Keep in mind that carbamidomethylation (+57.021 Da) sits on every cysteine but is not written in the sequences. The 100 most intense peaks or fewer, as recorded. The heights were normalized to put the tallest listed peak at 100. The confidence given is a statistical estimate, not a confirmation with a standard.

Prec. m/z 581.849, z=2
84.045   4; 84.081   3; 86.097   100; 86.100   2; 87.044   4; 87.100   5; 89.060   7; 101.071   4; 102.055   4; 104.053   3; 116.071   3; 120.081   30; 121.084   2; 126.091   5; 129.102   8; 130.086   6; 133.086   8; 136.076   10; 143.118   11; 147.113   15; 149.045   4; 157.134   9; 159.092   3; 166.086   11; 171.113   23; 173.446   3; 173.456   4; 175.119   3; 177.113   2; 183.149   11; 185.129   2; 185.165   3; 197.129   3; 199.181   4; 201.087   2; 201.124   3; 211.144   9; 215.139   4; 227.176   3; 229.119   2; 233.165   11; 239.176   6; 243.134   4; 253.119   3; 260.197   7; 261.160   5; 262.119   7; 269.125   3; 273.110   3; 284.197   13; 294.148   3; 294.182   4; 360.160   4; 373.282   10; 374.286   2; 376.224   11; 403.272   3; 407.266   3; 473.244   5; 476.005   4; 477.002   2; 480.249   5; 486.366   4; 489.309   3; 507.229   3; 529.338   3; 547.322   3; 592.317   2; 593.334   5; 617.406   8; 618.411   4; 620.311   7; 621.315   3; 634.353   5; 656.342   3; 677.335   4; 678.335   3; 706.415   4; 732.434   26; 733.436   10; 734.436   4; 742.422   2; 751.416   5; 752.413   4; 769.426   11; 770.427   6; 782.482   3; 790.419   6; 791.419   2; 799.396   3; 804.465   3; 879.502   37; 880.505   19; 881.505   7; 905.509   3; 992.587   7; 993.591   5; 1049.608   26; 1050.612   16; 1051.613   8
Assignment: IGLFDMILIK (99%)
Chemical formula: C56H95N11O13S
Share of listed intensity explained: 64%
Cleavages seen: 9 of 9
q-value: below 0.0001
Observed mass: 1161.683 Da
Residues whose order the peaks leave open: none
Fragment matches: 84.08 (imm. K-NH3), 86.10 (imm. L/I), 87.10 (imm. L/I isotope), 104.05 (imm. M), 120.08 (imm. F), 121.08 (imm. F isotope), 129.10 (y1-H2O), 130.09 (y1-NH3), 143.12 (a2), 147.11 (y1), 171.11 (b2), 199.18 (internal IL-CO), 227.18 (internal IL), 233.17 (internal LF-CO), 260.20 (y2), 261.16 (internal LF), 284.20 (b3), 360.16 (internal DMI), 373.28 (y3), 374.29 (y3 isotope), 473.24 (internal DMIL), 486.37 (y4), 507.23 (internal LFDM), 617.41 (y5), 618.41 (y5 isotope), 677.34 (b6), 678.34 (b6 isotope), 732.43 (y6), 733.44 (y6 isotope), 734.44 (y6 2nd isotope), 790.42 (b7), 791.42 (b7 isotope), 879.50 (y7), 880.51 (y7 isotope), 881.51 (y7 2nd isotope), 992.59 (y8), 993.59 (y8 isotope), 1049.61 (y9), 1050.61 (y9 isotope), 1051.61 (y9 2nd isotope)

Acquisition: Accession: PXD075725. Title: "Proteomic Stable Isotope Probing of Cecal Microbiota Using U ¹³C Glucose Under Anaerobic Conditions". The sample: organism: mouse cecal microbiota; treatment: 100% U-13C glucose labelling; medium: deoxygenated M9 medium with 0.3 g/L sodium thioglycolate; setting: anaerobic incubation. Proteolysis was carried out with trypsin. Tandem mass spectra were obtained on Orbitrap Fusion Lumos by means of HCD fragmentation.